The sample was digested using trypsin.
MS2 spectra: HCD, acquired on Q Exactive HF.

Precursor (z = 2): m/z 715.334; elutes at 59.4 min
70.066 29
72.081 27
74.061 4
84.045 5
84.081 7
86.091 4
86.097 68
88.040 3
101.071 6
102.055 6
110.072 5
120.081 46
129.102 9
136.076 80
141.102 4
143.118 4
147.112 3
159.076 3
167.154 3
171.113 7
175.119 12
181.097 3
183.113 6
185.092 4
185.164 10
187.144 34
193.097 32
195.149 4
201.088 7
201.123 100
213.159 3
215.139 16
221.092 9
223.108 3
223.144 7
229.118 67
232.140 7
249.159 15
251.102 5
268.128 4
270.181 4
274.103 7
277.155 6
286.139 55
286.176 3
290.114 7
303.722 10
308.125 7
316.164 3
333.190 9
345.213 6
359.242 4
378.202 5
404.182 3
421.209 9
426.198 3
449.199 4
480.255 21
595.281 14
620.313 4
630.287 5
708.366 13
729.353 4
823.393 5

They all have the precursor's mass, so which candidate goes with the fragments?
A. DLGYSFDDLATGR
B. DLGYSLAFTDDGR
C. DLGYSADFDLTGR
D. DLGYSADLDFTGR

Which one? D, DLGYSADLDFTGR.

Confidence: 99%
Fragment matches: 175.119 y1, 232.140 y2, 333.190 y3, 480.255 y4, 595.281 y5, 708.366 y6, 823.393 y7, 229.118 b2, 286.139 b3, 449.199 b4, 316.164 y3-NH3, 268.128 b3-H2O, 88.040 a1, 201.123 a2, 421.209 a4, 143.118 int(LG-CO), 159.076 int(SA), 171.113 int(LG), 193.097 int(GY-CO), 221.092 int(GY), 223.108 int(YS-CO), 251.102 int(YS), 274.103 int(SAD), 290.114 int(GYS-H2O), 308.125 int(GYS), 74.061 imm(T), 86.097 imm(L/I), 120.081 imm(F), 136.076 imm(Y)